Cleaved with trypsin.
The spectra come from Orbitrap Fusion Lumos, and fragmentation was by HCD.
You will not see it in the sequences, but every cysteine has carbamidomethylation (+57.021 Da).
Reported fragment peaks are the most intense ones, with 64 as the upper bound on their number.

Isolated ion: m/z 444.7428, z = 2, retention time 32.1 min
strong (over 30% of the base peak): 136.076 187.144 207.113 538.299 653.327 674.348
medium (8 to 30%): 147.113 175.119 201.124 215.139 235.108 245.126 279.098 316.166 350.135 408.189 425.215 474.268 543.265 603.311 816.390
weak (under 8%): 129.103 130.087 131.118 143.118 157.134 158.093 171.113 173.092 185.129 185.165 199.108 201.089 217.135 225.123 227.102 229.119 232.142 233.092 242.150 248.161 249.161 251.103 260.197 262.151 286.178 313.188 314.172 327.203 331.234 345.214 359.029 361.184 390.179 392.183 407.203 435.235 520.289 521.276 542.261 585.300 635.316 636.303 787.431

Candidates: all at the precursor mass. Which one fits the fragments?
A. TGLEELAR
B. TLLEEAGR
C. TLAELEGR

Answer: C
Matched b and y ion counts: 2 for A, 5 for B and 9 for C.

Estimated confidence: 0.99
Fragment matches: 158.093: y1-NH3+, 175.119: y1+, 187.144: a2+, 215.139: b2+, 232.142: y2+, 286.178: b3+, 314.172: LAE internal, 361.184: y3+, 474.268: y4+, 585.300: y5-H2O+, 603.311: y5+, 674.348: y6+, 787.431: y7+